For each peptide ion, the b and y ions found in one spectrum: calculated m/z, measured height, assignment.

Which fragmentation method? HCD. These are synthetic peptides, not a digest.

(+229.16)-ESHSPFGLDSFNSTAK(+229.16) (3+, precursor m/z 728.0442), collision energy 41
376.276;100 [y1], 670.336;60 [b4], 335.672;52 [b4(2+)], 446.245;41 [b2], 583.304;40 [b3], 447.313;38 [y2]
635.393;29 [y4], 292.156;26 [b3(2+)], 548.361;26 [y3], 486.243;23 [b7(2+)], 749.435;22 [y5], 359.213;19 [b1]
384.198;19 [b5(2+)], 457.732;11 [b6(2+)], 800.414;8 [y13(2+)], 983.536;8 [y7], 971.478;7 [b7], 914.457;5 [b6]
1098.563;5 [y8], 767.389;4 [b5], 896.504;4 [y6]

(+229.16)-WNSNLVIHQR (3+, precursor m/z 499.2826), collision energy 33
553.320;100 [y4], 731.367;77 [b4], 440.236;49 [y3], 652.389;49 [y5], 844.451;38 [b5], 530.292;24 [b2]
617.324;23 [b3], 175.119;16 [y1], 220.622;15 [y3(2+)], 303.178;14 [y2], 765.473;10 [y6], 943.520;10 [b6]
277.164;9 [y4(2+)], 416.250;7 [b1], 326.698;6 [y5(2+)], 383.240;2 [y6(2+)], 879.516;2 [y7], 1056.604;2 [b7]

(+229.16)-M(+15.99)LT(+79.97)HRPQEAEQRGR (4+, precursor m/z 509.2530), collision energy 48
258.654;100 [y4(2+)], 535.771;99 [y9(2+)], 232.140;42 [y2], 358.694;42 [y6(2+)], 175.119;33 [y1], 455.236;22 [y11(3+)]
487.244;15 [y8(2+)], 377.206;13 [b1], 423.215;7 [y7(2+)], 516.300;7 [y4], 357.516;6 [y9(3+)], 682.351;6 [y11(2+)]
194.624;5 [y3(2+)], 716.380;5 [y6], 829.400;5 [y13(2+)], 845.422;4 [y7]

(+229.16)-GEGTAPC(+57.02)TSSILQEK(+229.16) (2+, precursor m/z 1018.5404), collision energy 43
574.303;100 [b4], 645.341;76 [b5], 376.276;62 [y1], 416.234;47 [b2], 473.256;43 [b3], 287.192;29 [b1]
505.318;29 [y2], 633.377;23 [y3], 746.461;21 [y4], 902.424;7 [b7], 1177.536;6 [b10], 859.545;4 [y5]
946.577;4 [y6], 1003.472;4 [b8], 1090.504;4 [b9], 742.393;3 [b6], 1033.609;3 [y7], 1391.740;3 [y10]
875.448;2 [y14(2+)], 1134.657;1 [y8], 1290.620;1 [b11]

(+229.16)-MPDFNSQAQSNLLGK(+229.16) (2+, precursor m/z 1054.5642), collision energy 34
361.211;100 [b1], 433.297;68 [y2], 573.290;54 [b3], 546.381;34 [y3], 376.276;32 [y1], 860.540;21 [y6]
659.465;14 [y4], 773.508;11 [y5], 1059.636;11 [y8], 988.599;10 [y7], 720.359;9 [b4], 834.402;9 [b5]
1049.492;6 [b7], 1120.529;5 [b8], 1274.727;5 [y10], 874.462;4 [y14(2+)], 921.434;4 [b6], 1187.695;3 [y9]
1248.588;3 [b9], 1535.838;3 [y12], 458.263;2 [b2], 1335.620;2 [b10], 1732.853;2 [b14], 1747.918;2 [y14]

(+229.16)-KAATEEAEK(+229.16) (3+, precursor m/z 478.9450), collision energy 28
505.318;100 [y2], 576.355;87 [y3], 376.276;82 [y1], 500.339;47 [b3], 705.398;35 [y4], 429.302;23 [b2]
601.387;23 [b4], 730.430;22 [b5], 430.240;15 [b6(2+)], 365.718;14 [b5(2+)], 465.758;14 [b7(2+)], 288.681;8 [y3(2+)]

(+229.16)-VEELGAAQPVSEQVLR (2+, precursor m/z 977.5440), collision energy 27
927.526;100 [y8], 1027.562;89 [b8], 587.324;71 [b3], 700.408;66 [b4], 329.239;63 [b1], 458.281;53 [b2]
899.504;50 [b7], 828.466;47 [b6], 175.119;42 [y1], 1254.680;40 [y12], 515.330;32 [y4], 1055.584;31 [y9]
757.429;27 [b5], 1126.621;26 [y10], 1367.764;19 [y13], 731.405;18 [y6], 1197.659;13 [y11], 1496.807;13 [y14]
1223.683;11 [b10], 288.203;10 [y2], 1625.849;10 [y15], 387.271;6 [y3], 644.373;5 [y5], 1439.758;5 [b12]

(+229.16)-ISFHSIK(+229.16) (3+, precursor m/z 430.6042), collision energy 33
576.392;100 [y3], 376.276;73 [y1], 489.360;49 [y2], 401.226;27 [b5(2+)], 357.710;21 [b4(2+)], 430.286;21 [b2]
357.229;17 [y4(2+)], 457.768;4 [b6(2+)], 713.451;4 [y4], 714.414;4 [b4], 801.446;2 [b5]